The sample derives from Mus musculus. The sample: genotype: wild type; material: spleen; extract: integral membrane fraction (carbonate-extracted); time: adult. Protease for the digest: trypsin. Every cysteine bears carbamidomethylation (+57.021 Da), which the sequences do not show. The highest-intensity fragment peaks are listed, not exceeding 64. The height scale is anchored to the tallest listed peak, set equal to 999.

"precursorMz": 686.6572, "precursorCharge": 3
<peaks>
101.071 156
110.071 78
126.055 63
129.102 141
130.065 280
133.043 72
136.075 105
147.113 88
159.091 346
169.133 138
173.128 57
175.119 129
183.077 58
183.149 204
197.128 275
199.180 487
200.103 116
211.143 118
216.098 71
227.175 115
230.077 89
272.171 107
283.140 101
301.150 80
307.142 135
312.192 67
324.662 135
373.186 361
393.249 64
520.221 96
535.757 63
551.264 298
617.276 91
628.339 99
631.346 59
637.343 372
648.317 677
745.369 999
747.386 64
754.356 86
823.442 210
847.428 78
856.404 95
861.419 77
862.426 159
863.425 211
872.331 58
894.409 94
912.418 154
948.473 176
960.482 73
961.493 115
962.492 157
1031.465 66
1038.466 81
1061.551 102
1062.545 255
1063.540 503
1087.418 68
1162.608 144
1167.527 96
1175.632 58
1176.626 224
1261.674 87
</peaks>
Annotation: y6 (745.369), y5 (648.317), a2 (199.180), y6++ (373.186), imm. W (159.091), y4 (551.264), imm. Q (101.071), b8 (912.418), y1-H2O (129.102), y5++ (324.662), y2 (307.142), b2 (227.175), b10-H2O (1167.527), y7-NH3 (856.404), b8-H2O (894.409), y1 (147.113), b6 (754.356), imm. H (110.071), imm. C(cam) (133.043), int(SQ) (216.098)
Likeliest peptide: LICTHEGTWSQPPPFCK [99%]
Explained intensity: 45% | Bonds covered: 8 of 16 | Organism: Mus musculus | Observed mass: 2056.950 Da | Order not fixed by the main ion series: C3-E6, G7-T8, W9-Q11, P14-F15